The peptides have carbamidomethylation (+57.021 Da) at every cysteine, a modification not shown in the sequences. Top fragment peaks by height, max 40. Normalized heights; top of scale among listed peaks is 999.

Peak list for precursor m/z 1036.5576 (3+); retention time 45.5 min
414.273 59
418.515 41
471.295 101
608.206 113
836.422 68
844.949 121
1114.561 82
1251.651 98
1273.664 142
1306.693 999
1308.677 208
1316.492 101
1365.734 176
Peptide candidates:
1. SKYLAGDFVSLADLAHLPFTDYLVGPIGK (60%)
2. other (40%)
Precursor neutral mass: 3106.651 Da
Annotation: 414.273 = y4, 471.295 = y5, 1306.693 = y12, 1308.677 = y25²⁺, 844.949 = b16²⁺, 836.422 = b16-NH3²⁺

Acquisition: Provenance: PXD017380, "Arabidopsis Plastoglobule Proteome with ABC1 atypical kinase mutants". Sample source (organism): Arabidopsis thaliana. Experimental condition: strain: Col-0; time: 2.5 weeks growth; medium: soil, 16 hour photoperiod. The enzyme used for digestion was trypsin. Mass spectrometer: Q Exactive.